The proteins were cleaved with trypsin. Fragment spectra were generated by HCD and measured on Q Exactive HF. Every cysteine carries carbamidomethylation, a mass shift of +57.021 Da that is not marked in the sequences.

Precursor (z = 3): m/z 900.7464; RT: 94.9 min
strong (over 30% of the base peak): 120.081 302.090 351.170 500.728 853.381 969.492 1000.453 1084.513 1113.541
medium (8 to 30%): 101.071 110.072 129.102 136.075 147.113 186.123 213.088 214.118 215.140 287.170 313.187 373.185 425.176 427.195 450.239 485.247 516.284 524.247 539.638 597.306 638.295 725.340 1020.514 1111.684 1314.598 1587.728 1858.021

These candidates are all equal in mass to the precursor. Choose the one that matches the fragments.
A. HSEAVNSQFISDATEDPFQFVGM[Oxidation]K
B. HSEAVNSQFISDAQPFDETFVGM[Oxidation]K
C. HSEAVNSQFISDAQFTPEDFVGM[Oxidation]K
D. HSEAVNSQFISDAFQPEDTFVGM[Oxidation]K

Chosen: A (HSEAVNSQFISDATEDPFQFVGM[Oxidation]K). b and y ions matched: 16 for A, 14 for B, 14 for C and 14 for D.

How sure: 99%
Annotation: y1 at 147.113 | y3 at 351.170 | y4 at 450.239 | y5 at 597.306 | y8 at 969.492 | y8^2 at 485.247 | y9 at 1084.513 | y11 at 1314.598 | b4 at 425.176 | b5 at 524.247 | b6 at 638.295 | b8 at 853.381 | b8^2 at 427.195 | b9 at 1000.453 | b9^2 at 500.728 | b10 at 1113.541 | y1-H2O at 129.102 | y3-CH4SO at 287.170 | y9-CH4SO at 1020.514 | int VN-CO at 186.123 | int DP at 213.088 | int VN at 214.118 | int PFQ at 373.185 | immonium Q at 101.071 | immonium H at 110.072 | immonium F at 120.081